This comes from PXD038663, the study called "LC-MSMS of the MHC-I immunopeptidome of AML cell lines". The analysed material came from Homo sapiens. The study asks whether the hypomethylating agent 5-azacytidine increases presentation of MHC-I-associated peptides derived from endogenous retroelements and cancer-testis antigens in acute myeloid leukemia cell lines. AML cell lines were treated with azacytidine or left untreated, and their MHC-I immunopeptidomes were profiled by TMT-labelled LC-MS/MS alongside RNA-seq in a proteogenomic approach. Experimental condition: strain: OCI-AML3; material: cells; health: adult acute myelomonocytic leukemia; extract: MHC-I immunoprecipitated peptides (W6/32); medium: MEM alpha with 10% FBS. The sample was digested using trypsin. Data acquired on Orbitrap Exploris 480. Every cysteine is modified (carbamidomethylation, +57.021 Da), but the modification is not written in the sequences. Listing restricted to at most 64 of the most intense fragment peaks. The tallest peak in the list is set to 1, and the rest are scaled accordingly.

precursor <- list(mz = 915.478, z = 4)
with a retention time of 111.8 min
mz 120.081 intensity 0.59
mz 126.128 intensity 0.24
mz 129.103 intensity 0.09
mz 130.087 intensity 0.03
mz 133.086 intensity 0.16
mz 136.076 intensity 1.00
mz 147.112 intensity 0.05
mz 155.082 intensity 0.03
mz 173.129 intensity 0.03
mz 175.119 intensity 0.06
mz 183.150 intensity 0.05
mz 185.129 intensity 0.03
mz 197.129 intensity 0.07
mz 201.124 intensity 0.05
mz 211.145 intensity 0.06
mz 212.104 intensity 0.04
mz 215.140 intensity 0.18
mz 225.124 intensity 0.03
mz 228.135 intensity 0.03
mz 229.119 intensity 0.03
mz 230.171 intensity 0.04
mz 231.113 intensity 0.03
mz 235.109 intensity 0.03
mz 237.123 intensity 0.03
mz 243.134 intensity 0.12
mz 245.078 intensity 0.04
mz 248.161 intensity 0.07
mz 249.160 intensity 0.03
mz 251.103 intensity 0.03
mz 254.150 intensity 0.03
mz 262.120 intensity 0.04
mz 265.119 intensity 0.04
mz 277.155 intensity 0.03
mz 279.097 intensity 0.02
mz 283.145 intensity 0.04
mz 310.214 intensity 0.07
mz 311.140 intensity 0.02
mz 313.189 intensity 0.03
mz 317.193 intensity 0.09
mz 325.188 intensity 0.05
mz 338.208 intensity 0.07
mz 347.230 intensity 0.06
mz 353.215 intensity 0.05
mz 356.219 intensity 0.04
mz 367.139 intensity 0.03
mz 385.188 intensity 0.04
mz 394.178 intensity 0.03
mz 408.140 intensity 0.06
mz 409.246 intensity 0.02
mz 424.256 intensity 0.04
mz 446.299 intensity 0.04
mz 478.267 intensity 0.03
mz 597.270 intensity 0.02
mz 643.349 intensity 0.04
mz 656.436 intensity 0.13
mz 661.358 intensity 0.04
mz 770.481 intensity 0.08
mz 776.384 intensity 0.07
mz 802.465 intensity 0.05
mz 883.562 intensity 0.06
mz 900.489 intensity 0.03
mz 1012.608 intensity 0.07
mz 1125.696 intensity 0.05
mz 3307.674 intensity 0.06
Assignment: EILASFISGLFNFYEDLYFTYLEINPLVVTK [90%]
Elemental formula: C178H260N34O49; Matched intensity: 76%; Cleavages seen: 12 of 30; Source protein: ATP-citrate synthase (ACLY, P53396); Taxon: Homo sapiens; Precursor neutral mass: 3657.883 Da; Order not fixed by the main ion series: E1-I2, A4-F6, I7-Y21, P26-L27
Peak labels:
mz 120.081 intensity 0.59 = immonium F
mz 126.128 intensity 0.24 = ?
mz 129.103 intensity 0.09 = y1-H2O
mz 130.087 intensity 0.03 = y1-NH3
mz 133.086 intensity 0.16 = ?
mz 136.076 intensity 1.00 = immonium Y
mz 147.112 intensity 0.05 = y1
mz 155.082 intensity 0.03 = ?
mz 173.129 intensity 0.03 = IS-CO internal
mz 175.119 intensity 0.06 = ?
mz 183.150 intensity 0.05 = PL-CO internal
mz 185.129 intensity 0.03 = LA internal
mz 197.129 intensity 0.07 = ?
mz 201.124 intensity 0.05 = IS internal
mz 211.145 intensity 0.06 = PL internal
mz 212.104 intensity 0.04 = NP internal
mz 215.140 intensity 0.18 = a2
mz 225.124 intensity 0.03 = b2-H2O
mz 228.135 intensity 0.03 = IN internal
mz 229.119 intensity 0.03 = DL internal
mz 230.171 intensity 0.04 = ?
mz 231.113 intensity 0.03 = ?
mz 235.109 intensity 0.03 = SF internal
mz 237.123 intensity 0.03 = TY-CO internal
mz 243.134 intensity 0.12 = b2
mz 245.078 intensity 0.04 = ED internal
mz 248.161 intensity 0.07 = y2
mz 249.160 intensity 0.03 = LY-CO internal
mz 251.103 intensity 0.03 = ?
mz 254.150 intensity 0.03 = ?
mz 262.120 intensity 0.04 = FN internal
mz 265.119 intensity 0.04 = TY internal
mz 277.155 intensity 0.03 = LY internal
mz 279.097 intensity 0.02 = ?
mz 283.145 intensity 0.04 = FY-CO internal
mz 310.214 intensity 0.07 = PLV internal
mz 311.140 intensity 0.02 = FY internal
mz 313.189 intensity 0.03 = ?
mz 317.193 intensity 0.09 = ?
mz 325.188 intensity 0.05 = INP internal
mz 338.208 intensity 0.07 = b3-H2O
mz 347.230 intensity 0.06 = y3
mz 353.215 intensity 0.05 = ?
mz 356.219 intensity 0.04 = b3
mz 367.139 intensity 0.03 = ?
mz 385.188 intensity 0.04 = ?
mz 394.178 intensity 0.03 = ?
mz 408.140 intensity 0.06 = YED internal
mz 409.246 intensity 0.02 = b4-H2O
mz 424.256 intensity 0.04 = NPLV internal
mz 446.299 intensity 0.04 = y4
mz 478.267 intensity 0.03 = ?
mz 597.270 intensity 0.02 = ?
mz 643.349 intensity 0.04 = b6-H2O
mz 656.436 intensity 0.13 = y6
mz 661.358 intensity 0.04 = b6
mz 770.481 intensity 0.08 = y7
mz 776.384 intensity 0.07 = ?
mz 802.465 intensity 0.05 = ?
mz 883.562 intensity 0.06 = y8
mz 900.489 intensity 0.03 = b9-H2O
mz 1012.608 intensity 0.07 = y9
mz 1125.696 intensity 0.05 = y10
mz 3307.674 intensity 0.06 = ?